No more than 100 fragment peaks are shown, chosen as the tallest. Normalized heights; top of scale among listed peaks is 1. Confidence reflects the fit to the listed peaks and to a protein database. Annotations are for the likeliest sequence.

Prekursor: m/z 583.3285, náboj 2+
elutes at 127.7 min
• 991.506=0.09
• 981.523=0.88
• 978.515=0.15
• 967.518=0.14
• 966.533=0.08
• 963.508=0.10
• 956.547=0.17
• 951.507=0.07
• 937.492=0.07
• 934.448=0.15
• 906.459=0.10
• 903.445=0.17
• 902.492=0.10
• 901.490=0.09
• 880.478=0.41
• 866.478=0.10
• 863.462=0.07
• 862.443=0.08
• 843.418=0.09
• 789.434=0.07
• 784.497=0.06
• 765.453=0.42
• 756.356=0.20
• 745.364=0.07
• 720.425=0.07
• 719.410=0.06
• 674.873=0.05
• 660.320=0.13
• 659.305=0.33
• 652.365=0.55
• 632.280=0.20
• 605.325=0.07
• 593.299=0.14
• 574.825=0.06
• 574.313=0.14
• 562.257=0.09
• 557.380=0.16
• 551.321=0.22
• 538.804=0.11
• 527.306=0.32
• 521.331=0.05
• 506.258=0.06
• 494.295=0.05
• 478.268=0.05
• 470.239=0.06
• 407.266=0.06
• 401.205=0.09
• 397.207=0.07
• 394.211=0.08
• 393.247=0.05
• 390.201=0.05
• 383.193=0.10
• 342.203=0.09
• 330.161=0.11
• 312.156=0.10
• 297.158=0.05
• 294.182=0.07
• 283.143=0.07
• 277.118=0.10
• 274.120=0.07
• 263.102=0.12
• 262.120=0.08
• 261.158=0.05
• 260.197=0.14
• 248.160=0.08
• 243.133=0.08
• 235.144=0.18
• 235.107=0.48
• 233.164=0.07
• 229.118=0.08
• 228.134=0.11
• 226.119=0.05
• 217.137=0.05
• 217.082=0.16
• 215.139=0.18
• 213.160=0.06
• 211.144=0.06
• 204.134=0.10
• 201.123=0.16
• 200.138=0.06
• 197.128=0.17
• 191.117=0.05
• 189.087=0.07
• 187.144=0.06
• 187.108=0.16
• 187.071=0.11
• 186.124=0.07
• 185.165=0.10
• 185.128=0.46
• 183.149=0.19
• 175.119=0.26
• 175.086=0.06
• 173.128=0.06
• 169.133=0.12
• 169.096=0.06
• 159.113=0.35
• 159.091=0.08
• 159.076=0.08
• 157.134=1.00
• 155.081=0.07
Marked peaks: 157.13: a2 | 185.13: b2 | 260.20: y2 | 383.19: b4-18 | 401.21: b4 | 407.27: y3 | 494.30: y4 | 538.80: y10-18^2+ | 551.32: y5 | 652.37: y6 | 765.45: y7 | 863.46: y8-17 | 880.48: y8 | 906.46: b9 | 963.51: y9-18 | 981.52: y9
Sequence: ALTDITGSFLK
Posterior probability: 99%
Modified residues: none
Formula: C53H88N12O17
Precursor mass error: +2.9 ppm
Matched intensity: 34%
Bonds covered: 8 of 10
Protein: Putative gluconeogenesis factor (aq_778, O66974)
Species: Aquifex aeolicus
Peptide ends: one end was not made by the enzyme
Order not shown by the fragments: A1-L2, L10-K11

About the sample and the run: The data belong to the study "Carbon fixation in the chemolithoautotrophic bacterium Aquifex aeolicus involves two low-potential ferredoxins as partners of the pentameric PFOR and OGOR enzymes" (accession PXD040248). This sample is of Aquifex aeolicus origin. Sample conditions: strain: VF5; material: cells; medium: SME mineral medium with thiosulfate under H2/CO2; time: late exponential phase; extract: total protein extract (5% SDS), S-Trap digestion. Cleavage enzyme: trypsin. Data were collected with HCD fragmentation on Q Exactive.